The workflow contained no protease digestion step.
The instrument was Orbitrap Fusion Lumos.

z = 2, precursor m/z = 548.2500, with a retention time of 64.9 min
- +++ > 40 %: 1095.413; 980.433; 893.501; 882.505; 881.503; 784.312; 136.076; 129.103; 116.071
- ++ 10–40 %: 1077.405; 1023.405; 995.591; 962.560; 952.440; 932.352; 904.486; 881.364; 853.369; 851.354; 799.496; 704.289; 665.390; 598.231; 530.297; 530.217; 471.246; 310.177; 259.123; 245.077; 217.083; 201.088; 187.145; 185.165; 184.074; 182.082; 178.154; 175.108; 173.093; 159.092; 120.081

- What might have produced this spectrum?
  AEEMHWPVP 98%

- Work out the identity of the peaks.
  - y1, 116.071
- Imm-W, 159.092
- a2, 173.093
- b2, 201.088
- b5, 598.231
- b6, 784.312
- a7, 853.369
- b7, 881.364
- a8, 952.440
- b8, 980.433

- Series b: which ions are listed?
  b2, b5, b6, b7 and b8.

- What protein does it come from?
  SH3 domain-binding protein 2 (SH3BP2, P78314), residues 3 to 11.